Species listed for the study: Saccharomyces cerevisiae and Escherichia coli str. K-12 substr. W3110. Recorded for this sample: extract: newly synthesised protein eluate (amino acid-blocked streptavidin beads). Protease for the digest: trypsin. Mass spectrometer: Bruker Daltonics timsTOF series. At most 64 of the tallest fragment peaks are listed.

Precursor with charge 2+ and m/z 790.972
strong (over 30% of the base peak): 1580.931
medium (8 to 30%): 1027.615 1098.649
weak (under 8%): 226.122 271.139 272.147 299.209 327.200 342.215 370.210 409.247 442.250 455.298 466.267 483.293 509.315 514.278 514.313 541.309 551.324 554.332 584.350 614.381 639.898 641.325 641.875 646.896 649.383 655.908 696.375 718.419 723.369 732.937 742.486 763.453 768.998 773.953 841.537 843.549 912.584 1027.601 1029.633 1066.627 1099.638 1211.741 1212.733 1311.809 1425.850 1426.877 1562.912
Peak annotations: 271.139 -> b3+ | 299.209 -> int. AVK | 342.215 -> a4+ | 370.210 -> b4+ | 455.298 -> a5+ | 466.267 -> b5-NH3+ | 483.293 -> b5+ | 514.313 -> y10++ | 541.309 -> y11-NH3++ | 554.332 -> b6+ | 584.350 -> b12++ | 614.381 -> y6+ | 646.896 -> y13-H2O++ | 655.908 -> y13++ | 723.369 -> b8-NH3+ | 742.486 -> y7+ | 841.537 -> y8+ | 912.584 -> y9+ | 1027.615 -> y10+ | 1066.627 -> b11+ | 1098.649 -> y11+ | 1211.741 -> y12+ | 1580.931 -> prec+
Proposed sequence: GVNVLADAVKVTLGPK
Est. probability: 0.99
Elemental formula: C71H125N19O21 | Calculated mass: 1579.9297 Da | Protein match: Chaperonin GroEL (groEL, P0A6F7)